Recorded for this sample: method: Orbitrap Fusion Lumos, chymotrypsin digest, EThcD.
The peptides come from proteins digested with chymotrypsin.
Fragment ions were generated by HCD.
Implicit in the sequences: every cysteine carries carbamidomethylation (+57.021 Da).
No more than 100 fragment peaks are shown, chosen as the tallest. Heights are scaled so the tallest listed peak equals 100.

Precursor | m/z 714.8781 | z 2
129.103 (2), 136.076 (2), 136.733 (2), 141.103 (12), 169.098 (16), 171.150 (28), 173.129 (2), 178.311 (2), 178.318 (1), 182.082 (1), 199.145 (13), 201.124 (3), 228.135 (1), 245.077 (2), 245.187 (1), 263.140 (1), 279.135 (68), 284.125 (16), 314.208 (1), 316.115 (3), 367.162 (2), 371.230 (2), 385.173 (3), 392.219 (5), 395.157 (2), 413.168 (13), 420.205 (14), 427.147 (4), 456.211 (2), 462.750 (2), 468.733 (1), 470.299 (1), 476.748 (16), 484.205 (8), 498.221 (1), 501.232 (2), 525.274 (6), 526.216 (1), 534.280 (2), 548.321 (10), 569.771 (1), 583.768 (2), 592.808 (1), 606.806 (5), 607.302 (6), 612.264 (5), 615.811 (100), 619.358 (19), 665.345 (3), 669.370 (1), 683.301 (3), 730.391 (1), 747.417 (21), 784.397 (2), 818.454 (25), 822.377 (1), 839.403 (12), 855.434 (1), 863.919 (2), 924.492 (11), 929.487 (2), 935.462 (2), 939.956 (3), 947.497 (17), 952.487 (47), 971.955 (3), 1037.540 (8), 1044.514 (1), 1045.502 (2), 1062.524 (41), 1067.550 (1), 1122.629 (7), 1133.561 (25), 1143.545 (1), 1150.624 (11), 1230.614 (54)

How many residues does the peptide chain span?
Residue count: 13.

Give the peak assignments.
- y1, 182.082
- y2, 279.135
- y3, 392.219
- y4, 548.321
- y5, 619.358
- y6, 747.417
- y7, 818.454
- y8, 947.497
- y9, 1062.524
- y10, 1133.561
- y11, 1230.614
- y11++, 615.811
- y12++, 665.345
- b2, 199.145
- b10, 1037.540
- b11, 1150.624
- y6-NH3, 730.391
- y8-H2O, 929.487
- y9-H2O, 1044.514
- y9-NH3, 1045.502
- y11-H2O++, 606.806
- y11-NH3++, 607.302
- a2, 171.150
- a11, 1122.629
- int PA-CO, 141.103
- int PA, 169.098
- int DE, 245.077
- int PAD, 284.125
- int ADE, 316.115
- int PADE, 413.168
- int PADEA, 484.205
- int PADEAQ, 612.264
- immonium Y, 136.076

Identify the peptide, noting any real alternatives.
- VVPADEAQARIPY (prob. 99%)

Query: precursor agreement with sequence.
From the calculated m/z, 714.8777, an error of +0.5 ppm follows.

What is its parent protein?
5'-3' exonuclease PLD3 (PLD3, Q8IV08), residues 399 to 411.